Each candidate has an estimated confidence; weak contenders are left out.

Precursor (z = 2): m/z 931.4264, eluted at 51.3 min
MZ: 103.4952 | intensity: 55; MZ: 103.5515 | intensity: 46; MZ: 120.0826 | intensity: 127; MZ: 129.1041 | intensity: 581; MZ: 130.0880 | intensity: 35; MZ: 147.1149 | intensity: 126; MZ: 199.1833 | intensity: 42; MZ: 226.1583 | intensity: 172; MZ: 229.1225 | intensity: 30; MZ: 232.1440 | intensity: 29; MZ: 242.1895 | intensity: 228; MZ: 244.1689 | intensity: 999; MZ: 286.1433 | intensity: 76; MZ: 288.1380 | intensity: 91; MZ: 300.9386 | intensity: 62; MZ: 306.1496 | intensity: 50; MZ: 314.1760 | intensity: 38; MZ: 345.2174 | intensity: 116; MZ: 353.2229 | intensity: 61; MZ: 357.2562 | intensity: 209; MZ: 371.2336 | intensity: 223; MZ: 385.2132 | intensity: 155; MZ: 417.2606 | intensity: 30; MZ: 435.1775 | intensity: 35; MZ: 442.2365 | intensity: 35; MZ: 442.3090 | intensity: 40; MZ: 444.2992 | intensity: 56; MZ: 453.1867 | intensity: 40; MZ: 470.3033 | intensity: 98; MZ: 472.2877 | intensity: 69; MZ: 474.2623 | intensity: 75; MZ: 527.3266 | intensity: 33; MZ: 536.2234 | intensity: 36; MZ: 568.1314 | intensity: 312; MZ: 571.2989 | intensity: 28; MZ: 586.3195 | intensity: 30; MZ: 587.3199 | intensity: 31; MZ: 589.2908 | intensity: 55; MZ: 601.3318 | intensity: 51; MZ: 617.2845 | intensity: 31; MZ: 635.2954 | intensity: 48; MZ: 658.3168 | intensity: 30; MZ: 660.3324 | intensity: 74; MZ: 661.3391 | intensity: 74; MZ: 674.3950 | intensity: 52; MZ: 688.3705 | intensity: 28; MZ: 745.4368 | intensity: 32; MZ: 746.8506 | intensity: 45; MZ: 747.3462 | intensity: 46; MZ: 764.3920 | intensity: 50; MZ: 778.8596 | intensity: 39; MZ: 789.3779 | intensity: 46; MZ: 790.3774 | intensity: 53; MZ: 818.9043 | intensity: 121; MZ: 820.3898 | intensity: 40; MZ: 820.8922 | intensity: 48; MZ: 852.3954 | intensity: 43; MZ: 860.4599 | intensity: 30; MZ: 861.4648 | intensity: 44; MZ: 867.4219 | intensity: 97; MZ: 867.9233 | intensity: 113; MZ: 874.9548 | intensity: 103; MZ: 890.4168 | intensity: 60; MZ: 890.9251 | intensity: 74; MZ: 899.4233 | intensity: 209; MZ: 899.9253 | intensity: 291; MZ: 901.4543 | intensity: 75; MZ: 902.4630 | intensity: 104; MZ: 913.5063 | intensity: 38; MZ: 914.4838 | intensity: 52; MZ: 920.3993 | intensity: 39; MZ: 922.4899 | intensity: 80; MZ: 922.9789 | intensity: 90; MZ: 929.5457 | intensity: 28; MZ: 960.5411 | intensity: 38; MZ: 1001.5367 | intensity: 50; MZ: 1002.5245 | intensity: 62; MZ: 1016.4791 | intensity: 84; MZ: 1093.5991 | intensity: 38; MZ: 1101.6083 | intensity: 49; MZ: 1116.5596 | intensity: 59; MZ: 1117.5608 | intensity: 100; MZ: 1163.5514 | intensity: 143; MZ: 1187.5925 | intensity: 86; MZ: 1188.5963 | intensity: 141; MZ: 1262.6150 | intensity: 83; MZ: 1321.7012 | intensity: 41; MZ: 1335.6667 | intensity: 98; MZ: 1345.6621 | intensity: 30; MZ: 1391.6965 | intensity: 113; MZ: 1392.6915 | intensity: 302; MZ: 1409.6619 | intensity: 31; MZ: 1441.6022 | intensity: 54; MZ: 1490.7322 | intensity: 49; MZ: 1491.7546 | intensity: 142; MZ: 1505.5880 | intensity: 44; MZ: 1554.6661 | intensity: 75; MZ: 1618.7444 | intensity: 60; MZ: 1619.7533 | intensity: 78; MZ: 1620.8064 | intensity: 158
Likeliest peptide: GTFM[Oxidation]M[Oxidation]VFDHYEDLPK (confidence 99%)
Chemical formula: C84H120N18O26S2
Calculated monoisotopic mass: 1860.8063 Da
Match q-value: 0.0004
Observed mass: 1860.838 Da
Assigned peaks:
m/z 147.1149: y1 +K
m/z 244.1689: y2 +P
m/z 357.2562: y3 +L
m/z 472.2877: y4 +D
m/z 601.3318: y5 +E
m/z 764.3920: y6 +Y
m/z 901.4543: y7 +H
m/z 1016.4791: y8 +D
m/z 1163.5514: y9 +F
m/z 1262.6150: y10 +V
m/z 1409.6619: y11 +M[Oxidation]
m/z 778.8596: y12^2 +M[Oxidation]
m/z 852.3954: y13^2 +F
m/z 306.1496: b3 +GTF
m/z 453.1867: b4 +M[Oxidation]
m/z 1505.5880: b12
m/z 129.1041: y1-H2O
m/z 130.0880: y1-NH3
m/z 226.1583: y2-H2O
m/z 1345.6621: y11-CH4SO
m/z 746.8506: y12-CH4SO^2
m/z 820.3898: y13-CH4SO^2
m/z 288.1380: b3-H2O
m/z 435.1775: b4-H2O
m/z 536.2234: b5-CH4SO
m/z 635.2954: b6-CH4SO
m/z 1441.6022: b12-CH4SO
m/z 899.4233: precursor-CH4SO^2
m/z 120.0826: F immonium
m/z 747.3462: y12-CH4SO^2 isotope
m/z 820.8922: y13-CH4SO^2 isotope
m/z 899.9253: precursor-CH4SO^2 isotope
Apparently also in the isolation window: LKEVGFADVLEADETPK, 2+, precursor 931.00. Ions: b2 242.1895, y3 345.2174, b3 371.2336, b4 470.3033, y4 474.2623, b5 527.3266, y5 589.2908, y6 660.3324, b6 674.3950, b7 745.4368, y7 789.3779, b8 860.4599, y8 902.4630, y10 1116.5596, y11 1187.5925, y13 1391.6965

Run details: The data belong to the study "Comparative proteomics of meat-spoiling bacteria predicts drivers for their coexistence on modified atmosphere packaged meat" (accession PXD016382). The sample: material: bacterial cells; medium: meat simulation medium; time: exponential growth phase. enzyme=trypsin. Measured on Q Exactive HF-X (HCD).